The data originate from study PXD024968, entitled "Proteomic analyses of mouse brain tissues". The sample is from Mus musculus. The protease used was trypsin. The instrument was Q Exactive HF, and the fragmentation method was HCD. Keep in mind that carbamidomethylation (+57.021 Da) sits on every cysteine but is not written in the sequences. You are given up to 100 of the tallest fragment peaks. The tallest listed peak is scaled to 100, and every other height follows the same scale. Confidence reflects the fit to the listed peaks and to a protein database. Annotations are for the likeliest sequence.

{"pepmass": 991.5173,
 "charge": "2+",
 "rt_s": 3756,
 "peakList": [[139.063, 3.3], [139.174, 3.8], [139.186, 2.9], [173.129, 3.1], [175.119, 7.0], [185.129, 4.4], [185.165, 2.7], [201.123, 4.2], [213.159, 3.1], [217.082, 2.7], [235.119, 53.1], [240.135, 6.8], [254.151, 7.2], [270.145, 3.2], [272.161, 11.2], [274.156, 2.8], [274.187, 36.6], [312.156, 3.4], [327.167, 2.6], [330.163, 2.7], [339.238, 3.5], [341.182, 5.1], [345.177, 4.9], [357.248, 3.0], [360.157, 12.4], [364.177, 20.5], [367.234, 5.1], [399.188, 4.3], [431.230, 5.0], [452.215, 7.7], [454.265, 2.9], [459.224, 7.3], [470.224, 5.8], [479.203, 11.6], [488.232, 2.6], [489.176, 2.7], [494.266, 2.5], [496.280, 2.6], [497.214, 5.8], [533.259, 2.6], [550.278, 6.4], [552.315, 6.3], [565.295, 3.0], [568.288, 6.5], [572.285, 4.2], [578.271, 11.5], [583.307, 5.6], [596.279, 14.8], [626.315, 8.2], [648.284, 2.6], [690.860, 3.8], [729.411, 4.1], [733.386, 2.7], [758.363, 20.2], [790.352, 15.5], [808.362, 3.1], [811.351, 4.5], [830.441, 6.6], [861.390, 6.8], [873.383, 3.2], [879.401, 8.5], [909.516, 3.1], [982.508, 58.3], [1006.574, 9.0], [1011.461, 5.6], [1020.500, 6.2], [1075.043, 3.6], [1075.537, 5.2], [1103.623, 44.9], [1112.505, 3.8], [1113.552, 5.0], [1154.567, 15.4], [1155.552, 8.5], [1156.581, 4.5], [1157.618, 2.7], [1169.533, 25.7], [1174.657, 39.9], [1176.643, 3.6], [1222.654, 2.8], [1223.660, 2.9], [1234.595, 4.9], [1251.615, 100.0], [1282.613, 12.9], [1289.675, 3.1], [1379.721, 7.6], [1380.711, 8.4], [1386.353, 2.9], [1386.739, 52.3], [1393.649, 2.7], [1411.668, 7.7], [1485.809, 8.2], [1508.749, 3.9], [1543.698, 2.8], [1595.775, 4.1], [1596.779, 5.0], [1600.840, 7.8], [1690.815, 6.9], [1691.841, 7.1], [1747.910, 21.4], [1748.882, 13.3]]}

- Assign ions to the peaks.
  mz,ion
175.119,y1
274.187,y2
909.516,y8
1006.574,y9
1103.623,y10
552.315,y10(2+)
1174.657,y11
1289.675,y12
1386.739,y13
1485.809,y14
1600.840,y15
1747.910,y16
235.119,b2
497.214,b4
596.279,b5
808.362,b7
879.401,b8
364.177,b3-18
479.203,b4-18
578.271,b5-18
790.352,b7-18
861.390,b8-18
1690.815,b16-18
568.288,a5
982.508,p-18(2+)
185.165,int(IV-28)
213.159,int(IV)
312.156,int(DVP)
360.157,int(PFD)
459.224,int(PFDV)

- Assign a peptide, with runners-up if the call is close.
  HPFDVPDAPPPPNIVDVR
How sure: fairly high
Alternative assignments: none in contention

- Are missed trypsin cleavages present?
  None.

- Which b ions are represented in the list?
  b2, b4, b5, b7 and b8.